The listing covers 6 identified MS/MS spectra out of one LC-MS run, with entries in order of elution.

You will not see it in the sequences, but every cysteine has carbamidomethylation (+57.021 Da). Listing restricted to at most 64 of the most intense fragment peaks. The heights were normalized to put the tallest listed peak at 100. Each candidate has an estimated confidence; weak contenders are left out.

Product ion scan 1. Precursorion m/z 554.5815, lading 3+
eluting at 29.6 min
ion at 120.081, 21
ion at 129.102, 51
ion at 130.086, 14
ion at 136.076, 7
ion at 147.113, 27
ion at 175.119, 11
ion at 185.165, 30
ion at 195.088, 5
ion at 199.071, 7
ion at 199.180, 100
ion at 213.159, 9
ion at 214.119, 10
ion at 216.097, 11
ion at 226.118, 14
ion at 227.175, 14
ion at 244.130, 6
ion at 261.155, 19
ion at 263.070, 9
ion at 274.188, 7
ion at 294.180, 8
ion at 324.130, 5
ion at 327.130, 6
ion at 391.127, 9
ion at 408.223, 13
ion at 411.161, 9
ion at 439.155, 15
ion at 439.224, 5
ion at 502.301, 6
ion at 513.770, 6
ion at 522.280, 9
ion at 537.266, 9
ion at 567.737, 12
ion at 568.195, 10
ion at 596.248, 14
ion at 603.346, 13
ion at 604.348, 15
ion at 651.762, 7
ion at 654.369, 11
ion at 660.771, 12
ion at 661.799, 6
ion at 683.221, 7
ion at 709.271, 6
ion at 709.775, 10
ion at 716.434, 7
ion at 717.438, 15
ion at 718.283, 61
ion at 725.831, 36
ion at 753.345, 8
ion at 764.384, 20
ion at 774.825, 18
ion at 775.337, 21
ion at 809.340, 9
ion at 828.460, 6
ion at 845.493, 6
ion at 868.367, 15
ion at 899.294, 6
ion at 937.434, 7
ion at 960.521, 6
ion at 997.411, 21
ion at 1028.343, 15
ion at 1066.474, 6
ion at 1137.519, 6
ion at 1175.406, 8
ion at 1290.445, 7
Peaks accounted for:
| m/z | ion |
|---|---|
| 147.113 | y1 +K |
| 261.155 | y2 +N |
| 408.223 | y3 +F |
| 537.266 | y4 +E |
| 753.345 | y6 +SE |
| 868.367 | y7 +D |
| 997.411 | y8 +E |
| 567.737 | y9++ +H |
| 596.248 | y10++ +G |
| 660.771 | y11++ +E |
| 718.283 | y12++ +D |
| 774.825 | y13++ +I |
| 227.175 | b2 +LI |
| 129.102 | y1-H2O |
| 130.086 | y1-NH3 |
| 244.130 | y2-NH3 |
| 651.762 | y11-H2O++ |
| 709.271 | y12-H2O++ |
| 709.775 | y12-NH3++ |
| 199.180 | a2 |
| 195.088 | int GH |
| 324.130 | int EGH |
| 439.155 | int DEGH |
| 120.081 | imm. F |
Putative peptide: LIDEGHEDSEEFNK
Confidence: 0.99
Apparently also in the isolation window: IVGANAAEKDQFEDR (3+, m/z 554.94): y1 175.119, b2 213.159, y6 809.340, y7 937.434, y8 1066.474, y9 1137.519

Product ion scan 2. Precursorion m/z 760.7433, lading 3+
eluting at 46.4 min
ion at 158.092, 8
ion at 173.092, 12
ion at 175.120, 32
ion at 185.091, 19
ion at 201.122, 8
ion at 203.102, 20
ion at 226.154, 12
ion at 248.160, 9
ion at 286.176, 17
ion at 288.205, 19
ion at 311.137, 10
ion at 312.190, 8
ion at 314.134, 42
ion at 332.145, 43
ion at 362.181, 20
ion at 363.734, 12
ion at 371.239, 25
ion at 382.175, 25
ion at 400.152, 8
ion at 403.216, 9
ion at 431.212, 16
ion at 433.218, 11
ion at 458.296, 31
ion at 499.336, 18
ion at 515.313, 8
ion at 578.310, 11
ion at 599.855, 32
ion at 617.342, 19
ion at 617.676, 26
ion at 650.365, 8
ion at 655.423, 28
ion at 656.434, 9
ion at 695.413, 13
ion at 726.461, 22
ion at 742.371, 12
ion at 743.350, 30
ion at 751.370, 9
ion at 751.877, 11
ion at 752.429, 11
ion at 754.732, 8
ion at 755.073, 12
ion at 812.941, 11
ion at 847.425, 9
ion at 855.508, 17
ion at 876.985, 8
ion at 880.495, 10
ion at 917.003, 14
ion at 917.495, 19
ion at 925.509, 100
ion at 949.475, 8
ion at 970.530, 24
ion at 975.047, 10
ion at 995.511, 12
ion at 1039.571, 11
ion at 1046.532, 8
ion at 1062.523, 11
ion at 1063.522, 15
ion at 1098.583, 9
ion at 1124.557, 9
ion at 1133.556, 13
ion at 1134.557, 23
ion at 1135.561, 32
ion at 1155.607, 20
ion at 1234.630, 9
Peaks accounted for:
| m/z | ion |
|---|---|
| 175.120 | y1 +R |
| 371.239 | y3 +PV |
| 499.336 | y4 +K |
| 655.423 | y6 +GV |
| 726.461 | y7 +A |
| 363.734 | y7++ |
| 855.508 | y8 +E |
| 970.530 | y9 +D |
| 1098.583 | y10 +Q |
| 1155.607 | y11 +G |
| 578.310 | y11++ |
| 812.941 | y15++ |
| 876.985 | y16++ +K |
| 925.509 | y17++ +P |
| 975.047 | y18++ +V |
| 650.365 | y18+++ |
| 1039.571 | y19++ +E |
| 203.102 | b2 +TT |
| 332.145 | b3 +E |
| 431.212 | b4 +V |
| 158.092 | y1-NH3 |
| 917.003 | y17-NH3++ |
| 185.091 | b2-H2O |
| 314.134 | b3-H2O |
| 752.429 | b7-NH3 |
| 995.511 | b9-NH3 |
| 403.216 | a4 |
| 754.732 | precursor-H2O+++ |
| 755.073 | precursor-NH3+++ |
| 226.154 | int PK |
Putative peptide: TTEVPKLENLGQDEAGVKPVR
Confidence: 0.99

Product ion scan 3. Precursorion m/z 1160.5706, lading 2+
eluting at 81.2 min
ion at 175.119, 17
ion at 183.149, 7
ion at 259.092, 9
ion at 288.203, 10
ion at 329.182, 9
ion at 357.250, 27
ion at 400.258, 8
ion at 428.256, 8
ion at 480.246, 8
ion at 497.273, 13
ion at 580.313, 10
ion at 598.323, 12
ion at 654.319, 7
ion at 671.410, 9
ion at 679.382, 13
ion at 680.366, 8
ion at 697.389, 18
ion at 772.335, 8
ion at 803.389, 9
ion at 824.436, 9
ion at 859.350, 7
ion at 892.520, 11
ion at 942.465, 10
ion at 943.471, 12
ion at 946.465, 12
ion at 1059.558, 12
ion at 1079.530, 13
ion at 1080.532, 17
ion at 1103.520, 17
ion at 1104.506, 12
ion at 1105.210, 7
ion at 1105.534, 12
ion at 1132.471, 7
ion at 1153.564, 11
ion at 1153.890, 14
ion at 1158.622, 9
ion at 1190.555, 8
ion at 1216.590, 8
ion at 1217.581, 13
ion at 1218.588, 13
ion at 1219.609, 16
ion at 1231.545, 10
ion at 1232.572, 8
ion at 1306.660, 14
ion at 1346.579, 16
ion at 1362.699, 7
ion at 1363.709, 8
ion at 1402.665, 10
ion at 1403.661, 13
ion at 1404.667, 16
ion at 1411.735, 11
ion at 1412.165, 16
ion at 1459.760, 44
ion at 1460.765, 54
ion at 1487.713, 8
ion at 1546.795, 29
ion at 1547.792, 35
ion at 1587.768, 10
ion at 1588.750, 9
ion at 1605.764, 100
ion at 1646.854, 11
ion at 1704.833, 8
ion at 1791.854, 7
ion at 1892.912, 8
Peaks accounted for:
| m/z | ion |
|---|---|
| 892.520 | y8 |
| 1219.609 | y11 +PDD |
| 1306.660 | y12 +S |
| 1605.764 | y15 +PSD |
| 803.389 | y15++ |
| 1704.833 | y16 +V |
| 1791.854 | y17 +S |
| 1892.912 | y18 +T |
| 329.182 | b4 |
| 428.256 | b5 +V |
| 1105.534 | y10-NH3 |
| 1403.661 | y13-H2O |
| 1404.667 | y13-NH3 |
| 1587.768 | y15-H2O |
| 1588.750 | y15-NH3 |
| 598.323 | b7-H2O |
| 697.389 | b8-H2O |
| 400.258 | a5 |
Putative peptide: GTGIVTSVPSDSPDDYAALVDLK
Confidence: 0.90

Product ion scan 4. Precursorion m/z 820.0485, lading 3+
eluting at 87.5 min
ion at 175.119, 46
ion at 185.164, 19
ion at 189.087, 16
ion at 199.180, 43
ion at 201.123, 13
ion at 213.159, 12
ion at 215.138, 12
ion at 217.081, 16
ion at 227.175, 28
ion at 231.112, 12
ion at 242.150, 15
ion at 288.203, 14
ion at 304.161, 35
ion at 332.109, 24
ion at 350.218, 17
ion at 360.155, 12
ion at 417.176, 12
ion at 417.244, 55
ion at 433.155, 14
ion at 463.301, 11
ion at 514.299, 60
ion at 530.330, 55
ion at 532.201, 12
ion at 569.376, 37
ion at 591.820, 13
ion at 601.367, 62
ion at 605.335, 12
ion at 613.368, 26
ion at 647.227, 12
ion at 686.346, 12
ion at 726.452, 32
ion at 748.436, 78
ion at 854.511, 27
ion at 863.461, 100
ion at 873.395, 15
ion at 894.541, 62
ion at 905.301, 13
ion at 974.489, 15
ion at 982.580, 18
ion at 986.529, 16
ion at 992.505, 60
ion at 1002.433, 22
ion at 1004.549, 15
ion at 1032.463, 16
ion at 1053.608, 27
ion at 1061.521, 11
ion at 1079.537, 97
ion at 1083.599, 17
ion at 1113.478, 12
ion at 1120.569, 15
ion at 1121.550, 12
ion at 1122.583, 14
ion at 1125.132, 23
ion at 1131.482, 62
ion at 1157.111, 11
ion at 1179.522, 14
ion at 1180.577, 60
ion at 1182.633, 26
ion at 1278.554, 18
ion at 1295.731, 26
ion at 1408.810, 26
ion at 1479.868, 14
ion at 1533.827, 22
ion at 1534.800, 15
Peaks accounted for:
| m/z | ion |
|---|---|
| 175.119 | y1 +R |
| 304.161 | y2 +E |
| 417.244 | y3 +L |
| 530.330 | y4 +L |
| 601.367 | y5 +A |
| 748.436 | y6 +F |
| 863.461 | y7 +D |
| 992.505 | y8 +E |
| 1079.537 | y9 +S |
| 1180.577 | y10 +T |
| 227.175 | b2 +IL |
| 873.395 | b8 |
| 1002.433 | b9 +E |
| 1131.482 | b10 +E |
| 1278.554 | b11 +F |
| 974.489 | y8-H2O |
| 1061.521 | y9-H2O |
| 1113.478 | b10-H2O |
| 199.180 | a2 |
| 189.087 | int TS |
| 217.081 | int SE |
| 332.109 | int SED |
| 360.155 | int PFD |
| 417.176 | int GPFD |
| 433.155 | int TSED |
Putative peptide: ILGPFDDDEEFTSEDFALLER
Confidence: 0.99

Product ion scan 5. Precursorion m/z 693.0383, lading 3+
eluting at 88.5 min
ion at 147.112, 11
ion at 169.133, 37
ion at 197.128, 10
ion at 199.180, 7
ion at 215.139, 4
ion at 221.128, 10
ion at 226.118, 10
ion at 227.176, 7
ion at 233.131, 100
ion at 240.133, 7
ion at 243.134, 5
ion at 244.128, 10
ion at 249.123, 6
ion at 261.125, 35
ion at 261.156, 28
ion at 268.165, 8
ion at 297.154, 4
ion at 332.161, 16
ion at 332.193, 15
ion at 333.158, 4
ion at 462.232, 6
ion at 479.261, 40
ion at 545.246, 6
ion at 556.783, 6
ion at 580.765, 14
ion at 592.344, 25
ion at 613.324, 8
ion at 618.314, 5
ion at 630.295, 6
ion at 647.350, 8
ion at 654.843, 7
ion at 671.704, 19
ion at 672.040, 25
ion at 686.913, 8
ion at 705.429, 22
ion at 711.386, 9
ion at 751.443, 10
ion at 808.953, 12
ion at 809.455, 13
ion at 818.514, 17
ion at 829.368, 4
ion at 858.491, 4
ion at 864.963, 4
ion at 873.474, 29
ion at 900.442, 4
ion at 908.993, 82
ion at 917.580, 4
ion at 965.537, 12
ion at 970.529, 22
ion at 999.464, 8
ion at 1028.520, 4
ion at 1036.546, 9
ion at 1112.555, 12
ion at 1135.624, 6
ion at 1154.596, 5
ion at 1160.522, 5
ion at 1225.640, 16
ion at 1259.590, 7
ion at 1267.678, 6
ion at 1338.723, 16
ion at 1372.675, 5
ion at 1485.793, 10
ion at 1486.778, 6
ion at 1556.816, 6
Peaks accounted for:
| m/z | ion |
|---|---|
| 147.112 | y1 +K |
| 261.156 | y2 +N |
| 332.193 | y3 +A |
| 479.261 | y4 +F |
| 240.133 | y4++ |
| 592.344 | y5 +I |
| 705.429 | y6 +L |
| 818.514 | y7 +L |
| 917.580 | y8 +V |
| 686.913 | y12++ |
| 751.443 | y13++ +E |
| 808.953 | y14++ +D |
| 965.537 | y17++ +LAE |
| 261.125 | b2 +M(+15.99)L |
| 332.161 | b3 +A |
| 545.246 | b9++ |
| 1160.522 | b10 +A |
| 580.765 | b10++ |
| 1259.590 | b11 +V |
| 630.295 | b11++ |
| 1372.675 | b12 +L |
| 244.128 | y2-NH3 |
| 462.232 | y4-NH3 |
| 197.128 | b2-CH4SO |
| 268.165 | b3-CH4SO |
| 233.131 | a2 |
| 671.704 | precursor-CH4SO+++ |
| 199.180 | int LL-CO |
| 215.139 | int EL-CO |
| 227.176 | int LL |
| 243.134 | int EL |
| 672.040 | precursor-CH4SO+++ isotope |
| 809.455 | y14++ isotope |
Putative peptide: M(+15.99)LAEDELRDAVLLIFANK
Confidence: 0.99

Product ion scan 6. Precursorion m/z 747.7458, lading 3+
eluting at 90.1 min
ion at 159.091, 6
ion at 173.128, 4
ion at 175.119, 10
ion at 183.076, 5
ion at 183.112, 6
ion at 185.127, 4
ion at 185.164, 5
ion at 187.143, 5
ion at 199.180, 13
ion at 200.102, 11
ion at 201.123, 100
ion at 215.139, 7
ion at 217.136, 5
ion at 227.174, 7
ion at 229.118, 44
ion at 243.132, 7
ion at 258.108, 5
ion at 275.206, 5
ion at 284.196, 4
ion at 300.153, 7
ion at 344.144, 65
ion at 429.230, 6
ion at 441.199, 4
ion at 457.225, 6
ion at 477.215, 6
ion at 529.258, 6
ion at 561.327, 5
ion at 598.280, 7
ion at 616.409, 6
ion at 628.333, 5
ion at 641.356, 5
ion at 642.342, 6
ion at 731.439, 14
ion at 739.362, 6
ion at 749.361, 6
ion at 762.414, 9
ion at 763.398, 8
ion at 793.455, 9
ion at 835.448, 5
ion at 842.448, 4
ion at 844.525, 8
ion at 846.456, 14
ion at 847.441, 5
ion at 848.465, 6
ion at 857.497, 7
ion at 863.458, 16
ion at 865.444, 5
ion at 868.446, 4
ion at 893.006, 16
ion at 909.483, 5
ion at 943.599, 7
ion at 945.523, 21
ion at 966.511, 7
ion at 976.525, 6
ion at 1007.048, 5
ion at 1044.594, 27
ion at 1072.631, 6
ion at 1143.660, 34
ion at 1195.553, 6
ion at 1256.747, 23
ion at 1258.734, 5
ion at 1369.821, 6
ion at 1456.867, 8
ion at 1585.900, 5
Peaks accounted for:
| m/z | ion |
|---|---|
| 275.206 | y2 +KK |
| 731.439 | y6 |
| 846.456 | y7 +D |
| 945.523 | y8 +V |
| 1044.594 | y9 +V |
| 1143.660 | y10 +V |
| 1256.747 | y11 +I |
| 1369.821 | y12 +L |
| 1456.867 | y13 +S |
| 1585.900 | y14 +E |
| 793.455 | y14++ |
| 857.497 | y15++ +Q |
| 893.006 | y16++ +A |
| 1007.048 | y18++ +DI |
| 229.118 | b2 +DL |
| 344.144 | b3 +D |
| 457.225 | b4 +I |
| 848.465 | y15-H2O++ |
| 201.123 | a2 |
| 429.230 | a4 |
| 185.127 | int IA |
| 199.180 | int LI-CO |
| 200.102 | int AQ |
| 227.174 | int LI |
| 258.108 | int QE |
| 300.153 | int DIA |
Putative peptide: DLDIAQESLIVVVDEVVEKK
Confidence: 0.99

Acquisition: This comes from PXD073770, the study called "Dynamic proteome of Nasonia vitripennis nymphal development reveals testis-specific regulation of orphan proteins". Sample organism: Nasonia vitripennis. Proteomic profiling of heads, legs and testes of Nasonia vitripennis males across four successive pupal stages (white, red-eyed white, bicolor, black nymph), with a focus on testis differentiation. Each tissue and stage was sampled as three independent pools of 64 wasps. Cleaved with trypsin. Instrument | Q Exactive HF.